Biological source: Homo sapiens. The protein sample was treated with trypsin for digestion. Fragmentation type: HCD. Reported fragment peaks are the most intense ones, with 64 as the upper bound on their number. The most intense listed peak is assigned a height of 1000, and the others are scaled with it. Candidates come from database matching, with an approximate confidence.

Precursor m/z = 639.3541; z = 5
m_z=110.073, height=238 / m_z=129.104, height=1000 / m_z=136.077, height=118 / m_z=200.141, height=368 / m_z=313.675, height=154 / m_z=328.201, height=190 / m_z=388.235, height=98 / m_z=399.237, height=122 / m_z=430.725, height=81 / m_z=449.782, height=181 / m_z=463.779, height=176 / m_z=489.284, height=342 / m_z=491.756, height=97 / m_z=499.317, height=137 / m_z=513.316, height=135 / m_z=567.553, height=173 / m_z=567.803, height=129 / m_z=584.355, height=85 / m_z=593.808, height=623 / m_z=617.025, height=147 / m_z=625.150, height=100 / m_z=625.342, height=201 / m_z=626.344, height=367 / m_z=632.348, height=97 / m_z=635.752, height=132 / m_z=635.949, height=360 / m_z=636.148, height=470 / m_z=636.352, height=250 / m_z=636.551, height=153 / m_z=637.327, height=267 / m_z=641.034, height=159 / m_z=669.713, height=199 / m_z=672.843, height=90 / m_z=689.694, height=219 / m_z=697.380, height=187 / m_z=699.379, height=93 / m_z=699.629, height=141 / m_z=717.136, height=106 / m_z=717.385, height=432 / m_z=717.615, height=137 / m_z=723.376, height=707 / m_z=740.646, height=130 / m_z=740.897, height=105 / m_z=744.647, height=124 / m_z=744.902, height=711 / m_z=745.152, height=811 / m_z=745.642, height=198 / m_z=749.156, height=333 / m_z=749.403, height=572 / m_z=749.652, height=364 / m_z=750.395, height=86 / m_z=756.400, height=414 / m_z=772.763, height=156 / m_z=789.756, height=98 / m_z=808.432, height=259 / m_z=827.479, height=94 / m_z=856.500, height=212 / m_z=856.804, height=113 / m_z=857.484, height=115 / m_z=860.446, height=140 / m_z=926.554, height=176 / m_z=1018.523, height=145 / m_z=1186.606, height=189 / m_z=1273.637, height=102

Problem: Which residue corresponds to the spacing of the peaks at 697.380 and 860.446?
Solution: The interval measures 163.066 and matches tyrosine (Y), residue mass 163.063.

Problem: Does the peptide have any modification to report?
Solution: No reportable modification.

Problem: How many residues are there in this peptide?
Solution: Length: 31 residues.

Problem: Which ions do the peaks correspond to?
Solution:
y_3 +VNR: 388.235
y_4 +T: 489.284
y_5 +H: 626.344
y_5^2+: 313.675
y_6 +A: 697.380
y_7 +Y: 860.446
y_7^2+: 430.725
y_9 +GT: 1018.523
y_11 +PA: 1186.606
y_11^2+: 593.808
y_12 +S: 1273.637
y_12^2+: 637.327
y_13^2+ +A: 672.843
y_19^3+: 689.694
y_20^3+ +T: 723.376
y_21^3+ +V: 756.400
y_23^3+ +GV: 808.432
y_30^5+: 625.150
b_2 +AK: 200.141
parent-H2O^5+: 635.752
parent-NH3^5+: 635.949
Imm-H: 110.073
Imm-Y: 136.077
parent-NH3^5+ isotope: 636.148
parent-NH3^5+ 2nd isotope: 636.352
parent-NH3^5+ 3rd isotope: 636.551

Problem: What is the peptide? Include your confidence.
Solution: AKKAGKSVGVVTTTRVQHASPAGTYAHTVNR
Conf.: 90%
Alternatives: n/a